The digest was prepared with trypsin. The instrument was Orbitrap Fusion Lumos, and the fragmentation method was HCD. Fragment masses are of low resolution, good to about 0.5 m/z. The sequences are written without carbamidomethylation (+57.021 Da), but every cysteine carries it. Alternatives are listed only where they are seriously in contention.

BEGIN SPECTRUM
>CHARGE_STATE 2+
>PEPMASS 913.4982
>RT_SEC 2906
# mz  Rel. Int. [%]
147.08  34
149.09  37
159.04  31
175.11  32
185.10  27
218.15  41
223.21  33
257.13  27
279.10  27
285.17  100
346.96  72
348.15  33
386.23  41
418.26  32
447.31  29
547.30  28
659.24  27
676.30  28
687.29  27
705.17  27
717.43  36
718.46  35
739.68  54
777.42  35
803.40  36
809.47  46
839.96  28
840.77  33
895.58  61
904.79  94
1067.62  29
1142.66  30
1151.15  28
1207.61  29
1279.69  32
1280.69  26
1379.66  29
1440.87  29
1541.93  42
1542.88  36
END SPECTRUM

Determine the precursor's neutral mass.
A neutral mass of 1824.982 Da follows from (m/z − 1.00728) × 2.

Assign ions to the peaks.
y1 147.08, y2 218.15, a2 257.13, b2 285.17, b3 386.23, y4 418.26, y5 547.30, y12-H2O++ 676.30, b12++ 705.17, y15++ 839.96, parent-H2O++ 904.79, b9 1067.62, b11 1279.69, b11 isotope 1280.69, y13 1440.87, y14 1541.93, y14 isotope 1542.88

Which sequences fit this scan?
FHTALLDRIPDESIAK (prob. 0.99)